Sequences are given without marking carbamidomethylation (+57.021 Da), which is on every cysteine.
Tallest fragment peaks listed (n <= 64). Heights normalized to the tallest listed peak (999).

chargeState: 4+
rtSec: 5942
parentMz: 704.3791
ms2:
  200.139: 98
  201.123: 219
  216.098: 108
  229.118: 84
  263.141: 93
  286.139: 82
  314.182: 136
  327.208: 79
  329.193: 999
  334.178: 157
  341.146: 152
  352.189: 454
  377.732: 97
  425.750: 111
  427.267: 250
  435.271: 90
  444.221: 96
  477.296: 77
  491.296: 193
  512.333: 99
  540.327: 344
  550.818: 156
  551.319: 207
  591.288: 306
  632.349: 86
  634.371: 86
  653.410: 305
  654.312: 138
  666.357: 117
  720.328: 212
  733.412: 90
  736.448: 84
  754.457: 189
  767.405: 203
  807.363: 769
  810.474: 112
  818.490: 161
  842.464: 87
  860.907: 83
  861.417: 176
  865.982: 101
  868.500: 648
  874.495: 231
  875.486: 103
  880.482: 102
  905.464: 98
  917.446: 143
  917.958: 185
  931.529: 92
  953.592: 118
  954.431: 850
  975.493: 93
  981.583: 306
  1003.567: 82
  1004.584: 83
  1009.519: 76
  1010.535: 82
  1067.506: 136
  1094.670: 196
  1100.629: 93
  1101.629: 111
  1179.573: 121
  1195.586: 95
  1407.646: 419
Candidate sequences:
1. GRLNVLTNILGKQPDQIFSEFDGPR (0.99)
Formula: C125H200N36O38; Calculated monoisotopic mass: 2813.4824 Da; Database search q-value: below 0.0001; Protein match: oxoglutarate dehydrogenase (succinyl-transferring) (sucA, Q1CZK3)
Peak labels:
* 329.193 = y3
* 444.221 = y4
* 591.288 = y5
* 720.328 = y6
* 807.363 = y7
* 954.431 = y8
* 1067.506 = y9
* 1195.586 = y10
* 1407.646 = y12
* 860.907 = y15^2
* 327.208 = b3
* 540.327 = b5
* 653.410 = b6
* 754.457 = b7
* 377.732 = b7^2
* 868.500 = b8
* 981.583 = b9
* 491.296 = b9^2
* 1094.670 = b10
* 427.267 = b12^3
* 810.474 = b15^2
* 874.495 = b16^2
* 736.448 = b7-H2O
* 425.750 = b8-H2O^2
* 865.982 = b16-NH3^2
* 512.333 = a5
* 953.592 = a9
* 216.098 = int. TN
* 314.182 = int. GKQ
* 341.146 = int. QPD

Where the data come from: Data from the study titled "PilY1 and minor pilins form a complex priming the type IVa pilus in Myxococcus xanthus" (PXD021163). Sample origin: Myxococcus xanthus DK 1622. Sample conditions: strain: DK1622 derivative. Proteolysis was carried out with trypsin. The mass spectrometer was Q Exactive.